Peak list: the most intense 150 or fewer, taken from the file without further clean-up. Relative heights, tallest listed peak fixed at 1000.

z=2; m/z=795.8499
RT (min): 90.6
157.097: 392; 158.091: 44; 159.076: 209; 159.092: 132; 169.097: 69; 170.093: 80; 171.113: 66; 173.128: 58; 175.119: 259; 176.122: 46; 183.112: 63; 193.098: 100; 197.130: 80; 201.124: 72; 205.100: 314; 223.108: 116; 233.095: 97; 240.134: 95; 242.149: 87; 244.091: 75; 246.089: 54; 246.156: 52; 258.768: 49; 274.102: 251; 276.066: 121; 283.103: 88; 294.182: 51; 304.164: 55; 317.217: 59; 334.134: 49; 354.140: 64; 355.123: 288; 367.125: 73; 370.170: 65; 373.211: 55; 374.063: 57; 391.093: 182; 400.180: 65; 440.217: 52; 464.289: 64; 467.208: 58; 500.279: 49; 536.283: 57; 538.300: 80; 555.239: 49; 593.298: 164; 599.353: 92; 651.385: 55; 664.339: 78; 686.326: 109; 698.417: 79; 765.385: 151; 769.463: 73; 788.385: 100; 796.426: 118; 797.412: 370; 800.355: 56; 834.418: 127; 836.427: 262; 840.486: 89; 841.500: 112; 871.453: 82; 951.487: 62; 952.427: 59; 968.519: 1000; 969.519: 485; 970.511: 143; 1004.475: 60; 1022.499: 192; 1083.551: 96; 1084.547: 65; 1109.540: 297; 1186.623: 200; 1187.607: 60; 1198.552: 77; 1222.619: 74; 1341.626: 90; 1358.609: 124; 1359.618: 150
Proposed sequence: TMC(+57.02)DDPGYLSYLR [confident]
Modified residues: carbamidomethylation on C3; Monoisotopic mass: 1589.6854 Da; Mass error: -0.1 ppm; Explained intensity: 33%; Bonds covered: 8 of 12; Protein: Nicotinate phosphoribosyltransferase (pncB, Q1LKK0); Organism: Cupriavidus metallidurans; Precursor neutral mass: 1589.685 Da; Stretches of unproven order: T1-M2, G7-Y8, S10-L12
Ion assignments: 175.119 = y1, 538.300 = y4, 651.385 = y5, 871.453 = y7, 968.519 = y8, 1083.551 = y9, 1198.552 = y10, 1358.609 = y11, 233.095 = b2, 158.091 = y1-NH3, 951.487 = y8-NH3, 205.100 = a2, 391.093 = internal C(+57.02)DD, 176.122 = y1 13C, 969.519 = y8 13C, 1084.547 = y9 13C, 1359.618 = y11 13C

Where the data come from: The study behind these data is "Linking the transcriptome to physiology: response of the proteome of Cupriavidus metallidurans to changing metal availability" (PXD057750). Species of origin: Cupriavidus metallidurans CH34. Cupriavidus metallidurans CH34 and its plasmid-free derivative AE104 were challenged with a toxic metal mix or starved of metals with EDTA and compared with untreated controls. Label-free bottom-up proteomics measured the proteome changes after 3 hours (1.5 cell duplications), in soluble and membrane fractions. Recorded for this sample: medium: Tris-buffered mineral salt medium with sodium gluconate. Proteins were cut into peptides with trypsin. Acquired on Orbitrap Exploris 480 with HCD.